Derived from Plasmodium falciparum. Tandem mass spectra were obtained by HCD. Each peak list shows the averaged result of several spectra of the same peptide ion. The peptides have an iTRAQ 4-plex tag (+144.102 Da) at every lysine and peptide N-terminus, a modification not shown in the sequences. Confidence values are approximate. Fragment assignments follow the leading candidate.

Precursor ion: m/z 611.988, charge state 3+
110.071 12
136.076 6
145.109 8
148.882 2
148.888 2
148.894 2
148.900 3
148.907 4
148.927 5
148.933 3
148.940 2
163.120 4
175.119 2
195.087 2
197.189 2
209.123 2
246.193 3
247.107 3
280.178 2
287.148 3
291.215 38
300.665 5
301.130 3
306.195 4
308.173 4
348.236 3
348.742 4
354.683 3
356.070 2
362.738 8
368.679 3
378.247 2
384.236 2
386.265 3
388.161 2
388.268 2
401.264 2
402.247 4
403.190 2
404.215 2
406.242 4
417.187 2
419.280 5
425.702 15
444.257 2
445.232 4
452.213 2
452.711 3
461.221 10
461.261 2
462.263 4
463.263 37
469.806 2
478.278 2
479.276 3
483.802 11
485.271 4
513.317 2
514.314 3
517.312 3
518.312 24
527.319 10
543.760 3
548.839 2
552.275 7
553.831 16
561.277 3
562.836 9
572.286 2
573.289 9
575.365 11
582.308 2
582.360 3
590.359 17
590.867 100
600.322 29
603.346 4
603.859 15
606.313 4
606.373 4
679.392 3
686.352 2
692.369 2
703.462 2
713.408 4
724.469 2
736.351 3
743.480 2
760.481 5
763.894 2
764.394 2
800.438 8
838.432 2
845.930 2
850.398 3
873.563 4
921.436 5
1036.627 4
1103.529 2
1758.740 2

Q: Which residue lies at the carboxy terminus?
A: K, that is, lysine.

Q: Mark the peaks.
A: 110.071 [immonium H]; 136.076 [immonium Y]; 145.109 [cleaved tag]; 280.178 [a1]; 287.148 [b3 2+]; 291.215 [y1]; 300.665 [y4 2+]; 308.173 [b1]; 368.679 [b4 2+]; 406.242 [y2]; 417.187 [b5-NH3 2+]; 425.702 [b5 2+]; 445.232 [b2]; 452.213 [b6-H2O 2+]; 452.711 [b6-NH3 2+]; 461.221 [b6 2+]; 463.263 [y3]; 552.275 [b8-H2O 2+]; 561.277 [b8 2+]; 573.289 [b3]; 582.308 [y4-H2O]; 600.322 [y4]; 606.313 [parent-NH3 3+]; 686.352 [b10 2+]; 713.408 [y5]; 736.351 [b4]; 763.894 [y12 2+]; 764.394 [y12 2+ isotope]; 800.438 [y6]; 850.398 [b5]; 921.436 [b6]; 1103.529 [b8-H2O]

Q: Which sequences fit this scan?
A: YHQYNALSIHGDK (prob. 99%)

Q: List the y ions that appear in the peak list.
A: y1, y2, y3, y4, y5, y6 and y12.